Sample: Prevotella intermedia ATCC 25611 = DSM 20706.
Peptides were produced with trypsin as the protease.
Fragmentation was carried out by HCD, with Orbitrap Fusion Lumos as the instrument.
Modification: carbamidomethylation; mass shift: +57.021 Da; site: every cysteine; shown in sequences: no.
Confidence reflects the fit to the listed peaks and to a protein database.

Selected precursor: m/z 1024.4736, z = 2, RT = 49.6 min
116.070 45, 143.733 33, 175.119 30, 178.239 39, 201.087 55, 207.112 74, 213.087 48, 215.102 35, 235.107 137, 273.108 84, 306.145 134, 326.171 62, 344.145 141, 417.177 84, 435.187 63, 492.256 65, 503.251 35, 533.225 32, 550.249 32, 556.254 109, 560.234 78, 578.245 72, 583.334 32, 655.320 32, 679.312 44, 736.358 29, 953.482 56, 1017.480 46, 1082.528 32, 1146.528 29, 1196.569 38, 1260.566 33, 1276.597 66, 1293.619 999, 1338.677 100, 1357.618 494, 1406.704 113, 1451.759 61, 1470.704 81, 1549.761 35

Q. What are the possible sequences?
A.
1) SFAEE(+14.02)LPNENTFVSFM(+15.99)R (prob. 90%)

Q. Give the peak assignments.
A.
175.119 → y1 +R
556.254 → y4 +SFM(+15.99)
655.320 → y5 +V
1017.480 → y8 +NTF
1146.528 → y9 +E
1260.566 → y10 +N
1357.618 → y11 +P
679.312 → y11^2
1470.704 → y12 +L
235.107 → b2 +SF
306.145 → b3 +A
435.187 → b4 +E
578.245 → b5 +E(+14.02)
492.256 → y4-64
953.482 → y8-64
1082.528 → y9-64
1196.569 → y10-64
1293.619 → y11-64
1406.704 → y12-64
1549.761 → y13-64
417.177 → b4-18
560.234 → b5-18
207.112 → a2
550.249 → a5
201.087 → internal AE
273.108 → internal EE(+14.02)
344.145 → internal AEE(+14.02)

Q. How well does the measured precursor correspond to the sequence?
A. The mass error is -1.5 ppm, as the calculated m/z is 1024.4751.